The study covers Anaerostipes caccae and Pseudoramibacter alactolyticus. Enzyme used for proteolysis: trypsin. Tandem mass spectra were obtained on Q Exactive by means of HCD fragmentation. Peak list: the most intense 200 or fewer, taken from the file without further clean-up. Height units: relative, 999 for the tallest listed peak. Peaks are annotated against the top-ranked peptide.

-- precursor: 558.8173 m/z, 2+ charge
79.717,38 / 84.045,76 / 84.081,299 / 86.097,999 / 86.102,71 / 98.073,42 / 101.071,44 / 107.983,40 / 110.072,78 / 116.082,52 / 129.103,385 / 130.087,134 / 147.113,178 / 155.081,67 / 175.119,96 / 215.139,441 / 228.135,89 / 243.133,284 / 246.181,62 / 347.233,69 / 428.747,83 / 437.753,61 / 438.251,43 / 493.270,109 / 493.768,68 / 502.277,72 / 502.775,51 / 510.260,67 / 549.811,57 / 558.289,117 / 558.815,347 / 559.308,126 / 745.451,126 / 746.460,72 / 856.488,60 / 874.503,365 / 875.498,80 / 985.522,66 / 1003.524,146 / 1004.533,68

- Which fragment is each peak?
  147.113: y1 | 246.181: y2 | 347.233: y3 | 745.451: y7 | 874.503: y8 | 437.753: y8 2+ | 1003.524: y9 | 502.277: y9 2+ | 243.133: b2 | 129.103: y1-H2O | 130.087: y1-NH3 | 856.488: y8-H2O | 428.747: y8-H2O 2+ | 985.522: y9-H2O | 493.270: y9-H2O 2+ | 215.139: a2 | 549.811: precursor-H2O 2+ | 558.815: precursor 2+ | 84.045: imm(E-H2O) | 84.081: imm(K-NH3) | 86.097: imm(L/I) | 438.251: y8 2+ isotope | 493.768: y9-H2O 2+ isotope | 502.775: y9 2+ isotope | 746.460: y7 isotope | 1004.533: y9 isotope

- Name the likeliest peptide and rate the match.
  IEEGNKVTVK (99%)

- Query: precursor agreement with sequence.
  The m/z should be 558.8166 in theory, so the error is +1.3 ppm.

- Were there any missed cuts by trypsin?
  No cut occurred after K6, so the count is 1.